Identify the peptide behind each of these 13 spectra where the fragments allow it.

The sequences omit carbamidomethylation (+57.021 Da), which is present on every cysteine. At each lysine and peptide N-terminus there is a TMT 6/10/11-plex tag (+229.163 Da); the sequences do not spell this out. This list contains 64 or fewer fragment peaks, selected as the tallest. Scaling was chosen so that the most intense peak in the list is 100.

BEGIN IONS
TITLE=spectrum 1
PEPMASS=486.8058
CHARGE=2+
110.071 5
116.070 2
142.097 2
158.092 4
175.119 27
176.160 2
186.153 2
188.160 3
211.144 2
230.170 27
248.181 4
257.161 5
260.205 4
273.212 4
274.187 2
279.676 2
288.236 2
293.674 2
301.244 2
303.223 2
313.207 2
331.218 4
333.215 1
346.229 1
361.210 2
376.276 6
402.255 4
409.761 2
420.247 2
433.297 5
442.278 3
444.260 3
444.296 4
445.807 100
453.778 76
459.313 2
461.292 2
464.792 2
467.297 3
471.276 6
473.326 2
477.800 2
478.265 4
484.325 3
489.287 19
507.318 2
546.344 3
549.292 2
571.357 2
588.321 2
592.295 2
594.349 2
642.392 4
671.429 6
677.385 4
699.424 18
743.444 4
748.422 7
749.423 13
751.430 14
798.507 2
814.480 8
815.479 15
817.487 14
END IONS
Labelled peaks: 175.119: y1, 274.187: y2, 484.325: y4, 571.357: y5, 642.392: y6, 331.218: b1, 402.255: b2, 489.287: b3, 699.424: b5, 158.092: y1-NH3, 257.161: y2-NH3, 467.297: y4-NH3, 471.276: b3-H2O, 303.223: a1, 461.292: a3, 671.429: a5, 477.800: precursor-H2O++, 230.170: whole tag
Peptide call: TASPLVR, probability 60%
Neutral mass: 971.597 Da

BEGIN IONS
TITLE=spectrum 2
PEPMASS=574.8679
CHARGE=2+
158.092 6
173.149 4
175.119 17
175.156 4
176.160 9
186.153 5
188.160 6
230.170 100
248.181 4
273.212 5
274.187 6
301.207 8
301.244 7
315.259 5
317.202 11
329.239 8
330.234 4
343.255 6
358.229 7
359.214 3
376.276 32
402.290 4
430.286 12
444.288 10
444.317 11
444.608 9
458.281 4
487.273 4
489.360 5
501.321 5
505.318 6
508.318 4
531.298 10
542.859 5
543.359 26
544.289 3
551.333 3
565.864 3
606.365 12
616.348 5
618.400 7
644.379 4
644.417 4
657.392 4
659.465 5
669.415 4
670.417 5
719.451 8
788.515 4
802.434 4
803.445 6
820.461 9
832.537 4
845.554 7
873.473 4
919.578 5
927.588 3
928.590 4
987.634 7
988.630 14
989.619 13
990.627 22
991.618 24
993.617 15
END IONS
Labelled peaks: none
Peptide call: not identified
Neutral mass: 1147.721 Da

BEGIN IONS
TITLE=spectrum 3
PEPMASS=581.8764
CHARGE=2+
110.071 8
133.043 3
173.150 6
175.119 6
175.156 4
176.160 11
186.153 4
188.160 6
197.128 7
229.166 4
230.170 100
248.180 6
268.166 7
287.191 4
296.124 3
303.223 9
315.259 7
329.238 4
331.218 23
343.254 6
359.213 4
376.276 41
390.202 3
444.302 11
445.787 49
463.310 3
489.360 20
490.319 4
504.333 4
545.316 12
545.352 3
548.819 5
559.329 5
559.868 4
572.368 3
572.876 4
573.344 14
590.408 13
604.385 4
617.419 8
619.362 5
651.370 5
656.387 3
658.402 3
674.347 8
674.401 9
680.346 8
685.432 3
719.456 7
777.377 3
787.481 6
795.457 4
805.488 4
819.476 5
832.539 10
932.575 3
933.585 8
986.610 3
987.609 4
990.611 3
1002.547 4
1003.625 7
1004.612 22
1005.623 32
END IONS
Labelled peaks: none
Peptide call: unidentified
Neutral mass: 1161.738 Da

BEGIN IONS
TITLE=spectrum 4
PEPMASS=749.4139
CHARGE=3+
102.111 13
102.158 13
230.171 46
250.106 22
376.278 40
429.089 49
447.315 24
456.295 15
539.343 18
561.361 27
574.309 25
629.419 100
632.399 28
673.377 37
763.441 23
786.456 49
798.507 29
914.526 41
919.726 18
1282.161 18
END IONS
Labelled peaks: none
Peptide call: unknown
Neutral mass: 2245.220 Da

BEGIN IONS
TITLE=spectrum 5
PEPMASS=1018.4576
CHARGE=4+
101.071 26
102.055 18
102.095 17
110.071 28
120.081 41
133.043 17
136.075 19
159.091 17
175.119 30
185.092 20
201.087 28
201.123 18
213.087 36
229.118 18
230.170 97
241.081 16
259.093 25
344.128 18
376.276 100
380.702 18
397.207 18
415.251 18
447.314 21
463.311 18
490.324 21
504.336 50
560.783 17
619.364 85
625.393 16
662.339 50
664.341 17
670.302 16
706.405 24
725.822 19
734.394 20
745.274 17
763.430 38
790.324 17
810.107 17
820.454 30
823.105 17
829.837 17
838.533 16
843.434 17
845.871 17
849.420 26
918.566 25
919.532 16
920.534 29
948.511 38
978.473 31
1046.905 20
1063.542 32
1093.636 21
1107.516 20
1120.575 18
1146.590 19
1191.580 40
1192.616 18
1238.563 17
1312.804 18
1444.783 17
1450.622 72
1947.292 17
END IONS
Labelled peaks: none
Peptide call: unassigned
Neutral mass: 4069.801 Da

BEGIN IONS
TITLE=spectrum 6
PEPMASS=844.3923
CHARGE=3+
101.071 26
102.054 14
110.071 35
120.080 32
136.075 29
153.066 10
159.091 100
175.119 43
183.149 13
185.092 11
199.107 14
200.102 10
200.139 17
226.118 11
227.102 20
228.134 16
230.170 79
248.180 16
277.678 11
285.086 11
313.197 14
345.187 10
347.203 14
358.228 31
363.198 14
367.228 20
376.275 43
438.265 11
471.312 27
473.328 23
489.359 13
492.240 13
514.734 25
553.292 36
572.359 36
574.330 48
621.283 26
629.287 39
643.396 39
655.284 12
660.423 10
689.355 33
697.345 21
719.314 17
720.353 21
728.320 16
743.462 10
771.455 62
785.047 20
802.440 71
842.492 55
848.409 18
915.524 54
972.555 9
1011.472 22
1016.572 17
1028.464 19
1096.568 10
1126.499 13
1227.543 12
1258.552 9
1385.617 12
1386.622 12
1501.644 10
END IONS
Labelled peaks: none
Peptide call: no reliable match
Neutral mass: 2530.155 Da

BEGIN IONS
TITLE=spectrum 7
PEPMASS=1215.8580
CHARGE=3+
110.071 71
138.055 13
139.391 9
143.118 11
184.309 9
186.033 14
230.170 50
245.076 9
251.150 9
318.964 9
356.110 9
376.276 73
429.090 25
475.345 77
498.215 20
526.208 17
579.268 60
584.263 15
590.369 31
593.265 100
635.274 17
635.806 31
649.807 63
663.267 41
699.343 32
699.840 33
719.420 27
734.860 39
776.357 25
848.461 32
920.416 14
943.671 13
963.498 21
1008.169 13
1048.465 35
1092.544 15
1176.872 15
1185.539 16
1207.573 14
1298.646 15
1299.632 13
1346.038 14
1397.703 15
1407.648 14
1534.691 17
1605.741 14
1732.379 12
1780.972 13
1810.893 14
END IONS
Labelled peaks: none
Peptide call: no confident match
Neutral mass: 3644.552 Da

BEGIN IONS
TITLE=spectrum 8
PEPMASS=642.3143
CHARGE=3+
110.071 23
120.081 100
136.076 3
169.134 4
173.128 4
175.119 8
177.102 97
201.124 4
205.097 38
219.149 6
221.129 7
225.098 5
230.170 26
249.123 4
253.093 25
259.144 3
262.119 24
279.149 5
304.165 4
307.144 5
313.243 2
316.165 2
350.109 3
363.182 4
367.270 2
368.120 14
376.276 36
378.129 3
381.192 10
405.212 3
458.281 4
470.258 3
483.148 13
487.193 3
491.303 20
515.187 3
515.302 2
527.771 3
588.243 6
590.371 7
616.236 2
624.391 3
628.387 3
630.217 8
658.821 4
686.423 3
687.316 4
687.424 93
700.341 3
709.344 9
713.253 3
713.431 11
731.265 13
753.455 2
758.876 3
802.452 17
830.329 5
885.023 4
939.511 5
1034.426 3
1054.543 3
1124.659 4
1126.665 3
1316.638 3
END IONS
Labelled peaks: none
Peptide call: unidentified
Neutral mass: 1923.921 Da

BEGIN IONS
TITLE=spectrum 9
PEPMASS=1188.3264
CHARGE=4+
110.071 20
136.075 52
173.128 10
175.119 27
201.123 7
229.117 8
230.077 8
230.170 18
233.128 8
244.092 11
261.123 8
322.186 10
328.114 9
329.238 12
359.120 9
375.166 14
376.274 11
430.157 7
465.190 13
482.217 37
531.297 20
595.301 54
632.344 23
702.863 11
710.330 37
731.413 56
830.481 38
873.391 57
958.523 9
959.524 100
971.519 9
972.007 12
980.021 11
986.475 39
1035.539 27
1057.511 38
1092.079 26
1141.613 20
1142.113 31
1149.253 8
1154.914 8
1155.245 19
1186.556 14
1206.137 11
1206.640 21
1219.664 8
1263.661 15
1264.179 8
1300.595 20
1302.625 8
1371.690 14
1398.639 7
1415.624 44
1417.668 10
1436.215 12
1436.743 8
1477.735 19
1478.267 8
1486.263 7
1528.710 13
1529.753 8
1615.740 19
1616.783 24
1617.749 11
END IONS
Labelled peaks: none
Peptide call: unknown
Neutral mass: 4749.276 Da

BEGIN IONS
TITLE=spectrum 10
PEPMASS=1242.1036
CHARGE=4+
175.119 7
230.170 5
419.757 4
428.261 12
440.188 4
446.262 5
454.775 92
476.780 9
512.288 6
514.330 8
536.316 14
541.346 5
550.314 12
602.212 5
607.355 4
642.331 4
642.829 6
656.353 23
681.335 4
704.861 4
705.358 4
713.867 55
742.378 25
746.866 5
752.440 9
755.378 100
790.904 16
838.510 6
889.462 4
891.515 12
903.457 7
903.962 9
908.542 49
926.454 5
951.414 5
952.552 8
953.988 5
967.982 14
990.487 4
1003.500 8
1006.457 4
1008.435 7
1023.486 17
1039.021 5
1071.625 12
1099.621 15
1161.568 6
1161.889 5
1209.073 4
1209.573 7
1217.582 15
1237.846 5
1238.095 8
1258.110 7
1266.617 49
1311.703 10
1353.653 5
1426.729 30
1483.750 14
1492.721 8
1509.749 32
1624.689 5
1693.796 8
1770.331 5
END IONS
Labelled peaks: none
Peptide call: none found
Neutral mass: 4964.385 Da

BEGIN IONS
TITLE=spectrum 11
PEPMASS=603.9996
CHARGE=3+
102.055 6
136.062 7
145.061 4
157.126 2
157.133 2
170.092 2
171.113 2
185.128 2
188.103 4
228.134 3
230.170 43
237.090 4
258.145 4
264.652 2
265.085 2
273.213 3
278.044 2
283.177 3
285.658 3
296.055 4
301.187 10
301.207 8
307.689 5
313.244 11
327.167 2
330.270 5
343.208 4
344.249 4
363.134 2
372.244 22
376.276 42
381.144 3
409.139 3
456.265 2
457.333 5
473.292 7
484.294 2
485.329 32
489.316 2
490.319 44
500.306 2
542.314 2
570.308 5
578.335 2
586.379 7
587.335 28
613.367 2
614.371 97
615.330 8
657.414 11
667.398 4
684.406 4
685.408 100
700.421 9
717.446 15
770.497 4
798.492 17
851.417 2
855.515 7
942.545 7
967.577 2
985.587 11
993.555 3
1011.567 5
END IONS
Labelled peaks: 376.276: y1, 717.446: y4, 685.408: b4, 798.492: b5, 855.515: b6, 586.379: y3-NH3, 700.421: y4-NH3, 667.398: b4-H2O, 657.414: a4, 770.497: a5, 230.170: whole tag
Peptide call: VLQDLGS[Phospho]ANVQK, probability 55%
Neutral mass: 1808.977 Da

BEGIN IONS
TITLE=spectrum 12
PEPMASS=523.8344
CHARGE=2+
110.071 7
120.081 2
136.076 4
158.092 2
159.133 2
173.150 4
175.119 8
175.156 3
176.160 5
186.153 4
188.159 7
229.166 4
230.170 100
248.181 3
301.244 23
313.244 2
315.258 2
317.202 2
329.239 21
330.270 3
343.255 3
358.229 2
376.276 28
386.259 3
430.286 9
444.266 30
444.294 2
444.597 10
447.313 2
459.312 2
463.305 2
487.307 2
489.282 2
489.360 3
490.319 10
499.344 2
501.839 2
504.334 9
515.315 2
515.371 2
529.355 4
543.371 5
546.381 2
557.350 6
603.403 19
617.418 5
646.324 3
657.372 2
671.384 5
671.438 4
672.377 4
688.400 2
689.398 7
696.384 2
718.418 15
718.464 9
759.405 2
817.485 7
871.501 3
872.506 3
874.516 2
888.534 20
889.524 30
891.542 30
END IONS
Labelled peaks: none
Peptide call: not identified
Neutral mass: 1045.654 Da

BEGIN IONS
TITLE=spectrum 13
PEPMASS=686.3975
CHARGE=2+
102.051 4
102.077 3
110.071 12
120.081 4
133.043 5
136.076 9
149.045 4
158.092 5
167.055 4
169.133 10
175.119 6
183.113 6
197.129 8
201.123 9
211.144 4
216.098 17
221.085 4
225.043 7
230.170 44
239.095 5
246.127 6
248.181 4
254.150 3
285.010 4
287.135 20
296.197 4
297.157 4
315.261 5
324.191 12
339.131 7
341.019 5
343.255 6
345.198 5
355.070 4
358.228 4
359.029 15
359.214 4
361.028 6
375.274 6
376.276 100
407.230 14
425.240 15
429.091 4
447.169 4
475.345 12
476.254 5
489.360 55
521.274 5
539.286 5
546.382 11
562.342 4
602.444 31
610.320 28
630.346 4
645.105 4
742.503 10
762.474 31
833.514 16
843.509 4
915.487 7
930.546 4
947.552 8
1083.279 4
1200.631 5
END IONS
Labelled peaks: none
Peptide call: no peptide assigned
Neutral mass: 1370.780 Da

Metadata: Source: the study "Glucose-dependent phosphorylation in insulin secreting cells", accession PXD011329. Species sampled: Rattus norvegicus. Digestion of the proteins employed trypsin. These spectra were measured on LTQ Orbitrap Elite.